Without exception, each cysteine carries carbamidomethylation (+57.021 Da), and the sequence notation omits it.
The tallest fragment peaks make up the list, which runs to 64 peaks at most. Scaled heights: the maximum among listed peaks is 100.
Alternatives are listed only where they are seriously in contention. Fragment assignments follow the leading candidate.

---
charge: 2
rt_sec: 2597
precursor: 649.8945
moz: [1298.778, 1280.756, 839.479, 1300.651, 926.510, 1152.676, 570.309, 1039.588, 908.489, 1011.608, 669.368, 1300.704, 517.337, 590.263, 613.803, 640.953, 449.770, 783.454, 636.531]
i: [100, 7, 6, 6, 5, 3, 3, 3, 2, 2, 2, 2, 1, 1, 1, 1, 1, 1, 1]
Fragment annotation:
  517.337 y5
  570.309 b5
  669.368 b6
  839.479 b8
  926.510 b9
  1039.588 b10
  1152.676 b11
  908.489 b9-18
  1298.778 prec
Peptide: RTSPQVLGSILK (confidence 99%)
PTMs: none
Formula: C57H103N17O17
Precursor mass error: +2.0 ppm
Matched intensity: 84%
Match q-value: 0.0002
From protein: FMR1-interacting protein NUFIP2 (NUFIP2, Q7Z417)
Protein's organism: Homo sapiens
Stretches of unproven order: R1-Q5

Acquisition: This one is from Homo sapiens. Experimental condition: strain: FreeStyle 293-F; material: cells; treatment: biotinylated GCGR antagonist; dose: 1 µM; time: 10 min. The sample was digested using trypsin.